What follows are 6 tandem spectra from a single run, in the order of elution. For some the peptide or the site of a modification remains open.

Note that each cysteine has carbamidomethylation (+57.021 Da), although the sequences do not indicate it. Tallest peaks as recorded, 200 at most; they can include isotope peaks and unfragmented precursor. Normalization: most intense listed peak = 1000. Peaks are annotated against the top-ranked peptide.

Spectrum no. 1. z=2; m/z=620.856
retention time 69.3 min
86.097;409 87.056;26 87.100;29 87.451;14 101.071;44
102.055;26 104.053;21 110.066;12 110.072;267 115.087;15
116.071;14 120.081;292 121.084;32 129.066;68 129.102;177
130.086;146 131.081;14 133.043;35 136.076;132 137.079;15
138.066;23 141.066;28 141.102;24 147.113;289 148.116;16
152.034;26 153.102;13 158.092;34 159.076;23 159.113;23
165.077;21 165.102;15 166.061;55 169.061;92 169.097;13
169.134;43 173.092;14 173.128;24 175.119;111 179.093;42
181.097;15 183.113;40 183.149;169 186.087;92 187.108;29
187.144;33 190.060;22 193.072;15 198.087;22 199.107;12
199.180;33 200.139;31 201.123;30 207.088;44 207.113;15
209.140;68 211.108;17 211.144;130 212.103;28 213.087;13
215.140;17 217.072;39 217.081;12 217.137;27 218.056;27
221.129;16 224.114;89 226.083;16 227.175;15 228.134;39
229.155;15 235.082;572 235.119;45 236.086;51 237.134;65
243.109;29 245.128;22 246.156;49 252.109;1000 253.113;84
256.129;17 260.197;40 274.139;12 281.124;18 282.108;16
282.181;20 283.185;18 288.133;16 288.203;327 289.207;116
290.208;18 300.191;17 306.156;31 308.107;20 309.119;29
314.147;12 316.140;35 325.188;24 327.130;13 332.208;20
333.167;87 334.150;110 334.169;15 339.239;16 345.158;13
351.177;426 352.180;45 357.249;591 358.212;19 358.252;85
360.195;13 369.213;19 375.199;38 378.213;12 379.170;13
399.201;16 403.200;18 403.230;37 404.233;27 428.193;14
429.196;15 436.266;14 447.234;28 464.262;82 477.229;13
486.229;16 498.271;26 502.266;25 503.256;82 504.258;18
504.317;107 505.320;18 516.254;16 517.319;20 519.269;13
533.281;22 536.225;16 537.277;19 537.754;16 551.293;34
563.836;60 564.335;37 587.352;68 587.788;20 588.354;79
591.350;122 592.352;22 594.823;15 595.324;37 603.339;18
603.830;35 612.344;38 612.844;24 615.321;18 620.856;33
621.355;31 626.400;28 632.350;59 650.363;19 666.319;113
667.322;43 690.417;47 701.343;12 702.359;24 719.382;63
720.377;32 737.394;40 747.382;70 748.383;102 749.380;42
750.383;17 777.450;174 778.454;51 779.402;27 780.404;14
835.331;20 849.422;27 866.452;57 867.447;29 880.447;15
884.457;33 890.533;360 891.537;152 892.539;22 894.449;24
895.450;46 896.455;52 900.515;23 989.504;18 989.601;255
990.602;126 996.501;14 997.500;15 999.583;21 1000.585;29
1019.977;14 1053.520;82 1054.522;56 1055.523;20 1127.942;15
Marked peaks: y1 +K = 147.113, y2 +I = 260.197, y3 +P = 357.249, y4 +F = 504.317, y5 +S = 591.350, y6 +V = 690.417, y7 +S = 777.450, y8 +L = 890.533, y9 +V = 989.601, y10²⁺ +H = 563.836, b2 +NH = 252.109, b3 +V = 351.177, b4 +L = 464.262, b5 +S = 551.293, b6 +V = 650.363, b7 +S = 737.394, b8 +F = 884.457, y1-H2O = 129.102, y1-NH3 = 130.086, y3-H2O = 339.239, b2-NH3 = 235.082, b3-H2O = 333.167, b3-NH3 = 334.150, b4-NH3 = 447.234, b5-H2O = 533.281, b6-H2O = 632.350, b7-H2O = 719.382, b7-H2O²⁺ = 360.195, b8-H2O = 866.452, a1 = 87.056, a2 = 224.114, a4 = 436.266, precursor-NH3²⁺ = 612.344, precursor²⁺ = 620.856, int. SV-CO = 159.113, int. SV-H2O = 169.097, int. LS-CO = 173.128, int. LS-H2O = 183.113, int. PI-CO = 183.149, int. SV = 187.108, int. LS = 201.123, int. HV-CO = 209.140, int. PI = 211.144, int. HV = 237.134, int. FP = 245.128, int. SVS-H2O = 256.129, int. SVS = 274.139, int. VLS-H2O = 282.181, int. VLS = 300.191, int. FPI = 358.212, imm. L/I = 86.097, imm. H = 110.072, imm. F = 120.081, imm. L/I+i = 87.100, imm. F+i = 121.084, y1+i = 148.116, b2-NH3+i = 236.086, b2+i = 253.113, b3-H2O+i = 334.169, b3+i = 352.180, y3+i = 358.252, y4+i = 505.320, y10²⁺+i = 564.335, y5+i = 592.352, precursor-NH3²⁺+i = 612.844, precursor²⁺+i = 621.355, y7+i = 778.454, y8+i = 891.537, y8+2i = 892.539, y9+i = 990.602
Suggested sequence: NHVLSVSFPIK (99%)
Observed mass: 1239.697 Da
Cleavage: one end was not made by the enzyme

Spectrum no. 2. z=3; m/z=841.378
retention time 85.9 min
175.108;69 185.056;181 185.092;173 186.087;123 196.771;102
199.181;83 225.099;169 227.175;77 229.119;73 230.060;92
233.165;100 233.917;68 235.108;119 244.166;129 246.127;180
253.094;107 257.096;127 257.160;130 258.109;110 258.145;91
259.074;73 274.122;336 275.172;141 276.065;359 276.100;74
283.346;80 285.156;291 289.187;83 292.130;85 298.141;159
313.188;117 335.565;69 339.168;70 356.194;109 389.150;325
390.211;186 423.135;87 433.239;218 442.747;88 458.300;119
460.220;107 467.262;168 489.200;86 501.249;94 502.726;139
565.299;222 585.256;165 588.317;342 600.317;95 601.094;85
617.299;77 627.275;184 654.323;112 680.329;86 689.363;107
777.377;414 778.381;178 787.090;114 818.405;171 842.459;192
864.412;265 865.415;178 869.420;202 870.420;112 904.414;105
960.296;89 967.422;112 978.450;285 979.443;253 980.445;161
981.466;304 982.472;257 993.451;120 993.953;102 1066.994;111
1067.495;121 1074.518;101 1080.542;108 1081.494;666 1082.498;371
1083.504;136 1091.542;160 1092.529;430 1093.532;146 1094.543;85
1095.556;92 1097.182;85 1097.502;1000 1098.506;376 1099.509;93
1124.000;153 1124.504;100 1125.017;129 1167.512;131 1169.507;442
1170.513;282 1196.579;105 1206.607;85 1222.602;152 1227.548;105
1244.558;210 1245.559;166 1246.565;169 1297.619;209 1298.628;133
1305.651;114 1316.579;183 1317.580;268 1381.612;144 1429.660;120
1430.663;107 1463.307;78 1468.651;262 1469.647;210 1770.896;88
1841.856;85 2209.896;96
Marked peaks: y2 +QK = 275.172, y4 +SA = 433.239, y7 +YSW = 869.420, y9 +PD = 1081.494, y10 +Y = 1244.558, y11 +H = 1381.612, y12 +S = 1468.651, y20²⁺ = 1124.000, b2 +LC = 274.122, b3 +D = 389.150, y2-H2O = 257.160, y2-NH3 = 258.145, y8-NH3 = 967.422, y10-NH3 = 1227.548, a2 = 246.127, int. FGS = 292.130, int. CDF = 423.135, y7+i = 870.420, y9+i = 1082.498, y9+2i = 1083.504, y20²⁺+i = 1124.504, y10+i = 1245.559, y10+2i = 1246.565, y12+i = 1469.647
Suggested sequence: LCDFGSATTVSHYPDYSWSAQK with an M+2 precursor (90%)
Observed mass: 2521.112 Da (M+2 peak)

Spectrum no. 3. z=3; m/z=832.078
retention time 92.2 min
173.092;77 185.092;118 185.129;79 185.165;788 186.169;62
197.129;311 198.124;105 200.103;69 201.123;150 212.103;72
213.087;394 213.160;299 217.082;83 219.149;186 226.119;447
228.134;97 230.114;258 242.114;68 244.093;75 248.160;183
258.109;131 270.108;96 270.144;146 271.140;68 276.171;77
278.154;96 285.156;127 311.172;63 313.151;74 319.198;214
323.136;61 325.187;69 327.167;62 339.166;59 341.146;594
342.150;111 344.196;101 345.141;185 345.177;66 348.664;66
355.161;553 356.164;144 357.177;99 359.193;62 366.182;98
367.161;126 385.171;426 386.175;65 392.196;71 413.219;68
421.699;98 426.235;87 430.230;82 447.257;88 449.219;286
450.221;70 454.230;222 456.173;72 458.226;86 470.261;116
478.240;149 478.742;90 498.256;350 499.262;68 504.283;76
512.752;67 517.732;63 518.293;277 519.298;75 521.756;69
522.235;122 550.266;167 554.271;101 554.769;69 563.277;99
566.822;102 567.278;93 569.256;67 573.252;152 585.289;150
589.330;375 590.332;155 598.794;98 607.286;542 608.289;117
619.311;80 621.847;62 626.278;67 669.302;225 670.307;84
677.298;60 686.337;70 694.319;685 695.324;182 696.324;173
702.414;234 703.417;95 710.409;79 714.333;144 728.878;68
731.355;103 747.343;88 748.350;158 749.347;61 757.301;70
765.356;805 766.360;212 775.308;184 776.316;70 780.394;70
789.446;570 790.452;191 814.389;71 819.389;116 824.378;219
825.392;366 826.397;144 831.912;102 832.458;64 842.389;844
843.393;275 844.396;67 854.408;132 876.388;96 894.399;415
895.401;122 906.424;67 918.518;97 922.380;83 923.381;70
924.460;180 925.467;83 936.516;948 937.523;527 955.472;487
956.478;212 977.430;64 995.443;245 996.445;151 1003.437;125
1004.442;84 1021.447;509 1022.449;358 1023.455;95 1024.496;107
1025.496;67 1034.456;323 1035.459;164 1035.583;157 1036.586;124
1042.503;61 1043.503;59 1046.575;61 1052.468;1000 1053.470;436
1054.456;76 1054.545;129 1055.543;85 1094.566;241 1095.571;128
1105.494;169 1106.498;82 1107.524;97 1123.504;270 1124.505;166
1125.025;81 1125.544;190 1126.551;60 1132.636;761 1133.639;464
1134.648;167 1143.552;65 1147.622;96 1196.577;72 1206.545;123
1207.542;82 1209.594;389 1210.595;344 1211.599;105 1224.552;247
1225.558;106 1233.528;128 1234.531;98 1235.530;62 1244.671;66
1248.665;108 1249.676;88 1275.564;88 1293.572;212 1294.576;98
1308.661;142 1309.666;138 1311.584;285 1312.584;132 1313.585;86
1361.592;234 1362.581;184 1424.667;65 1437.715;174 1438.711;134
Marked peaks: y2 +TK = 248.160, y3 +A = 319.198, y4 +Q = 447.257, y5 +A = 518.293, y6 +A = 589.330, y7 +L = 702.414, y8 +S = 789.446, y9 +F = 936.516, y10 +V = 1035.583, y11 +P = 1132.636, y11²⁺ = 566.822, b4 = 504.283, b5 +D = 619.311, b6 +E = 748.350, b7 +A = 819.389, b8 +S = 906.424, b9 +D = 1021.447, b11 +PD = 1233.528, b12 +Q = 1361.592, y4-NH3 = 430.230, y12-H2O²⁺ = 621.847, b9-H2O = 1003.437, a2 = 219.149, int. AAQ = 271.140, int. QPV = 325.187, int. PDQ = 341.146, int. PVF = 344.196, int. DPDQ = 456.173, int. PDQ+i = 342.150, y5+i = 519.298, y6+i = 590.332, y7+i = 703.417, b6+i = 749.347, y8+i = 790.452, y9+i = 937.523, b9-H2O+i = 1004.442, b9+i = 1022.449, b9+2i = 1023.455, y10+i = 1036.586, y11+i = 1133.639, y11+2i = 1134.648, b11+i = 1234.531, b11+2i = 1235.530
Suggested sequence: VFKEDEASDPDQPVFSLAAQATK with an M+1 precursor (99%)
Observed mass: 2493.212 Da (M+1 peak)

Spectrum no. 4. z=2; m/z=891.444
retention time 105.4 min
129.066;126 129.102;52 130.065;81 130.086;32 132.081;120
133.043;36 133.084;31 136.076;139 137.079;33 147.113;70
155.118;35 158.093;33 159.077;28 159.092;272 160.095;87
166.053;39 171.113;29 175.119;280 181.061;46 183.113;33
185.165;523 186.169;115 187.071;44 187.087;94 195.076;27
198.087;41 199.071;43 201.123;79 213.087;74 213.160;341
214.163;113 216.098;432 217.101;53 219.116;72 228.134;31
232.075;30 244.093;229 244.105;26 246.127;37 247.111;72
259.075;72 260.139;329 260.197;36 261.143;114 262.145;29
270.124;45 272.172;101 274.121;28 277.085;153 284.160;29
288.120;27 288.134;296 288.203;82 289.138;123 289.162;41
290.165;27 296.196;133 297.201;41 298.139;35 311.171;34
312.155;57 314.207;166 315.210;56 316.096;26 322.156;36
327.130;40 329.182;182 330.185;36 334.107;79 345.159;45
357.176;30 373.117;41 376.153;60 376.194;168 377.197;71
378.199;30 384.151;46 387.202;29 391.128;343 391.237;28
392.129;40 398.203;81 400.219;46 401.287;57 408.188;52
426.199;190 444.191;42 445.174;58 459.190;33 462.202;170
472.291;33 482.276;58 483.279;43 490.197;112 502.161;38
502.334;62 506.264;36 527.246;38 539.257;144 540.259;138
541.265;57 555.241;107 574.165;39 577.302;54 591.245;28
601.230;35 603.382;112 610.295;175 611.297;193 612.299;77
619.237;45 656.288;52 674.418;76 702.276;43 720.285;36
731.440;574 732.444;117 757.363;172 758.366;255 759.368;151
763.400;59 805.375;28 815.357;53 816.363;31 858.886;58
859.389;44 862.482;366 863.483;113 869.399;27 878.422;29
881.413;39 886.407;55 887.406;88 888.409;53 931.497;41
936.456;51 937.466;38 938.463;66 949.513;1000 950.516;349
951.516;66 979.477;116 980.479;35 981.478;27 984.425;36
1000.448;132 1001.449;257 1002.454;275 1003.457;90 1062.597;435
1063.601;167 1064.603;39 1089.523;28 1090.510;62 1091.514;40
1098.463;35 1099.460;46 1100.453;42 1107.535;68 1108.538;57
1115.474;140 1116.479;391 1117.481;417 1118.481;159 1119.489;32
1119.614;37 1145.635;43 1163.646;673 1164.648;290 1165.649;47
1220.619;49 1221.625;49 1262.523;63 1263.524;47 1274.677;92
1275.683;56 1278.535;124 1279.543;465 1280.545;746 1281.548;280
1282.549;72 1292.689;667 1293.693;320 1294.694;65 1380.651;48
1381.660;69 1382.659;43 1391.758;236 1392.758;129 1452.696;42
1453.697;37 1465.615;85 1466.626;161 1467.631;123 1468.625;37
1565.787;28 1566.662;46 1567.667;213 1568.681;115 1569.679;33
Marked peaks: y1 +K = 147.113, y2 +L = 260.197, y3 +M = 391.237, y4 +D = 506.264, y5 +A = 577.302, y7 +SV = 763.400, y8 +D = 878.422, y9 +T = 979.477, y10 +Q = 1107.535, y11 +I = 1220.619, y12 +C = 1380.651, b2 +SQ = 216.098, b3 +L = 329.182, b4 +A = 400.219, y1-H2O = 129.102, y1-NH3 = 130.086, y10-H2O = 1089.523, y10-NH3 = 1090.510, b2-H2O = 198.087, b2-NH3 = 199.071, b3-H2O = 311.171, b3-NH3 = 312.155, b9-NH3 = 1000.448, imm. C(cam) = 133.043, b2+i = 217.101, b3+i = 330.185, y9+i = 980.479, y9+2i = 981.478, b9-NH3+i = 1001.449, b9-NH3+2i = 1002.454, b9-NH3+3i = 1003.457, y10-NH3+i = 1091.514, y10+i = 1108.538, y11+i = 1221.625, y12+i = 1381.660, y12+2i = 1382.659
Suggested sequence: SQLACIQTDSVADMLK with an M+2 precursor (90%)
Observed mass: 1780.873 Da (M+2 peak)

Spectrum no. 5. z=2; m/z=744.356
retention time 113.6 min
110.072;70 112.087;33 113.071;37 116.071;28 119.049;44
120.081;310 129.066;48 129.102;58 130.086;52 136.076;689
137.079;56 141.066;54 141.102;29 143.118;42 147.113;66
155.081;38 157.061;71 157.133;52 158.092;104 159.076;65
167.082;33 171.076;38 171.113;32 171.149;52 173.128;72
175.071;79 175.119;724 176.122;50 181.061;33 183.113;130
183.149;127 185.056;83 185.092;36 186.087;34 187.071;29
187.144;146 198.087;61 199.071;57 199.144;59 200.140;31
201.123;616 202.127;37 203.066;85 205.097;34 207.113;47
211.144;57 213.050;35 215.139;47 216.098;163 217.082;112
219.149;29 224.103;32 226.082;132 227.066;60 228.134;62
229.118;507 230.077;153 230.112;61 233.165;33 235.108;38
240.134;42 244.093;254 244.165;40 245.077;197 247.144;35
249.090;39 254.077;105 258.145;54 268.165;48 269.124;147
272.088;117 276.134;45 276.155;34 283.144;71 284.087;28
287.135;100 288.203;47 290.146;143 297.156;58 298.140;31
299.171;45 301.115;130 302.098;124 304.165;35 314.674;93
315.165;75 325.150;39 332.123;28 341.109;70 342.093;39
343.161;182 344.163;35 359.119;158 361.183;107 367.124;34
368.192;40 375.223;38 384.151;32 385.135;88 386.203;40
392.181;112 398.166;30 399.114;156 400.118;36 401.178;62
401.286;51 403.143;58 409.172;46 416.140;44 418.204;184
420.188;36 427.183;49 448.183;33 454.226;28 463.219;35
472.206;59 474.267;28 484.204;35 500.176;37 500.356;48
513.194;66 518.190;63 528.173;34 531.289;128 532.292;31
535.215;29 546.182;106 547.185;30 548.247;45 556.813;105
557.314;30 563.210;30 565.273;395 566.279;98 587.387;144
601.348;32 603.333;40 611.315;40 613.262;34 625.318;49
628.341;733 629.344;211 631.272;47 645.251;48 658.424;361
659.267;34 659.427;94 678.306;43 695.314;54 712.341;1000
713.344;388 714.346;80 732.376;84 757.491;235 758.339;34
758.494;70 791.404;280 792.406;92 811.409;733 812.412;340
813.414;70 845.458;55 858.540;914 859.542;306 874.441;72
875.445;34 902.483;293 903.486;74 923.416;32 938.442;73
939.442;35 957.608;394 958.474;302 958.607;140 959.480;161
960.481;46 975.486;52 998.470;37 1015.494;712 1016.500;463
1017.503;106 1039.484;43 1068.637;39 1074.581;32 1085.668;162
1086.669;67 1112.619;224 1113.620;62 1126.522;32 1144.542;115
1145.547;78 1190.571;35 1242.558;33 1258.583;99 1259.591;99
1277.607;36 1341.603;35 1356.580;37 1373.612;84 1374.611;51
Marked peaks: y1 +R = 175.119, y2 +D = 290.146, y3 +Q = 418.204, y4 +F = 565.273, y5 +F = 712.341, y6 +V = 811.409, y7 +F = 958.474, y8 +G = 1015.494, y9 +E = 1144.542, y10 +N = 1258.583, y11 +D = 1373.612, b2 +ID = 229.118, b3 +N = 343.161, b4 +E = 472.206, y1-NH3 = 158.092, y3-NH3 = 401.178, y4-NH3 = 548.247, y5-NH3 = 695.314, y8-NH3 = 998.470, y9-H2O = 1126.522, y11-NH3 = 1356.580, y11-H2O²⁺ = 678.306, b3-H2O = 325.150, b6-NH3 = 659.267, b7-NH3 = 758.339, a2 = 201.123, a3 = 315.165, int. NEG = 301.115, int. GFV = 304.165, int. DNE-H2O = 341.109, int. DNE = 359.119, int. DNEG = 416.140, int. NEGF = 448.183, imm. R-NH3 = 112.087, imm. F = 120.081, y1+i = 176.122, a2+i = 202.127, b3+i = 344.163, y4+i = 566.279, y5+i = 713.344, y5+2i = 714.346, y6+i = 812.412, y6+2i = 813.414, y7+i = 959.480, y7+2i = 960.481, y8+i = 1016.500, y8+2i = 1017.503, y9+i = 1145.547, y10+i = 1259.591, y11+i = 1374.611
Suggested sequence: IDNEGFVFFQDR with an M+1 precursor (99%)
Observed mass: 1486.697 Da (M+1 peak)

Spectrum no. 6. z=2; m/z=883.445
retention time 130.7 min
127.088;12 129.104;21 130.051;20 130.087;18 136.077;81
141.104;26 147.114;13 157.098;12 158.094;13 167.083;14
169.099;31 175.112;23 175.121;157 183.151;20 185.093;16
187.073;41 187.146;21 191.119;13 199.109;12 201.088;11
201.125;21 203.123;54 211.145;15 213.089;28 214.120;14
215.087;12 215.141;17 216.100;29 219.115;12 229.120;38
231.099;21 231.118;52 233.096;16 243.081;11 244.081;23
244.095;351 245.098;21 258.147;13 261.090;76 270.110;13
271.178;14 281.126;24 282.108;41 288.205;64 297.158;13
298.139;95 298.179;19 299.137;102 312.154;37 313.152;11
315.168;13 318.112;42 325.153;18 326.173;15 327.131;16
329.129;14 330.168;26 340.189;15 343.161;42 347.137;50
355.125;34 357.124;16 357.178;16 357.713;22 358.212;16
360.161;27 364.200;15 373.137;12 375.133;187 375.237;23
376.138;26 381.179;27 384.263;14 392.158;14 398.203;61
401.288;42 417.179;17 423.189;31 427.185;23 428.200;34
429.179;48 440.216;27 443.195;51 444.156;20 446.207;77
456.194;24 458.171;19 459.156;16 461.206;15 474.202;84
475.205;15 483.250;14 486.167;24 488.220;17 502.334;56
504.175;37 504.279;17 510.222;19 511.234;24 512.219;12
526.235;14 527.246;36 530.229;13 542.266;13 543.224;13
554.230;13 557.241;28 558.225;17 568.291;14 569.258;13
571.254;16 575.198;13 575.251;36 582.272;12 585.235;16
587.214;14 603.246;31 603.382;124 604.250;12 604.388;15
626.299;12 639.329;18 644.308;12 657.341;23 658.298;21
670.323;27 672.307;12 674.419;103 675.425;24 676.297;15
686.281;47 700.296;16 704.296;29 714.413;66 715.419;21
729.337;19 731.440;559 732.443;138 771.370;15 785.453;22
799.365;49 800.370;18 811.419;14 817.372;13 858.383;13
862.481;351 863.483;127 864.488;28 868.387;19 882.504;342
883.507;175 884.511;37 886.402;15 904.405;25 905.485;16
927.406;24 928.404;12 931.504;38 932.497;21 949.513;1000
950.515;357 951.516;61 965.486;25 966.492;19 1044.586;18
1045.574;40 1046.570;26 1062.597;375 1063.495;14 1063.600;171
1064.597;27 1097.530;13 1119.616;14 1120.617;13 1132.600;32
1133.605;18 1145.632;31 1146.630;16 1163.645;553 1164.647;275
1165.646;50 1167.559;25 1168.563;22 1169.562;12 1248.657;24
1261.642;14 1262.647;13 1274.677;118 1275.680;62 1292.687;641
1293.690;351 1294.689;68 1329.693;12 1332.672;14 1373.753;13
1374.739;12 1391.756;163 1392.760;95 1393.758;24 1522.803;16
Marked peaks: y1 +R = 175.121, y2 +L = 288.205, y8 = 949.513, y9 +I = 1062.597, y11 +GE = 1248.657, b3 +GDP = 270.110, b4 +F = 417.179, b6 +TG = 575.251, b7 +E = 704.296, b8 +I = 817.372, y1-NH3 = 158.094, y2-NH3 = 271.178, y8-H2O = 931.504, y9-H2O = 1044.586, y9-NH3 = 1045.574, y12-NH3 = 1332.672, b6-H2O = 557.241, b7-H2O = 686.281, b8-H2O = 799.365, a7 = 676.297, int. SQV-H2O = 297.158, int. IPS = 298.179, int. PSQ = 313.152, int. SQV = 315.168, int. EIP = 340.189, int. DPFT = 461.206, imm. Y = 136.077, b8-H2O+i = 800.370, y8+i = 950.515, y8+2i = 951.516, y9-NH3+i = 1046.570, y9+i = 1063.600, y9+2i = 1064.597
Suggested sequence: GDPFTGEIPSQVSYLR (70%); GDPFTGEISPQVSYLR (10%)
Observed mass: 1764.875 Da

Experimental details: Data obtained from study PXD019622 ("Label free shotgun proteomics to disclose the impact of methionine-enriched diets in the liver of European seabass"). Material from Dicentrarchus labrax was analysed. Experimental condition: material: liver; time: 85 days of feeding. Cleaved with trypsin. MS used: Q Exactive.